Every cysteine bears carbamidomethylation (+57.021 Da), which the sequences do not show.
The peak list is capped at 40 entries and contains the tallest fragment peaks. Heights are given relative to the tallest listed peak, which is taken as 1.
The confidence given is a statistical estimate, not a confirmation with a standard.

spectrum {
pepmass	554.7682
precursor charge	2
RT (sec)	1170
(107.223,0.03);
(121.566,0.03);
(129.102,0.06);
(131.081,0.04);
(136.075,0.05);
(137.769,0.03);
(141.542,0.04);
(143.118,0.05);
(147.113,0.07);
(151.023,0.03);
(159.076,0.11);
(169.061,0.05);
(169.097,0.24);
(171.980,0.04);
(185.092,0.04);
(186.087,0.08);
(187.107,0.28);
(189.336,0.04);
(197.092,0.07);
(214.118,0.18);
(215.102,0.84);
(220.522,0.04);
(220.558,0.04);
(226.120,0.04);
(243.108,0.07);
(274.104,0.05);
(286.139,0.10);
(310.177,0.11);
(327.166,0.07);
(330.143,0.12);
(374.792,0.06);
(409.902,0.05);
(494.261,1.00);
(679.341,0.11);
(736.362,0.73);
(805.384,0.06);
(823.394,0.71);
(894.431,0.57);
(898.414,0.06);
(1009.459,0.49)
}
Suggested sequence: VN(+0.98)ASGGQPSYK
How sure: 99%
Modified residues: deamidation on N2; Theoretical neutral mass: 1107.5197 Da; Error: +2.0 ppm; Intensity explained: 84%; Bonds covered: 8 of 10; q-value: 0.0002; Observed mass: 1107.522 Da; Order not shown by the fragments: G6-Q7, P8-S9
Annotation: 147.113 is y1+ +K, 310.177 is y2+ +Y, 494.261 is y4+ +PS, 679.341 is y6+ +GQ, 736.362 is y7+ +G, 823.394 is y8+ +S, 894.431 is y9+ +A, 1009.459 is y10+ +N(+0.98), 215.102 is b2+ +VN(+0.98), 286.139 is b3+ +A, 129.102 is y1-H2O+, 805.384 is y8-H2O+, 197.092 is b2-H2O+, 187.107 is a2+, 131.081 is internal-AS-CO, 159.076 is internal-AS, 185.092 is internal-PS, 186.087 is internal-GQ, 226.120 is internal-QP, 243.108 is internal-GGQ, 274.104 is internal-N(+0.98)AS, 330.143 is internal-SGGQ, 136.075 is immonium Y

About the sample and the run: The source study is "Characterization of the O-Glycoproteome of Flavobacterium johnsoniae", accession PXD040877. Species sampled: Flavobacterium johnsoniae UW101. Peptides were produced with trypsin as the protease. What were the spectra measured on? Orbitrap Fusion Lumos.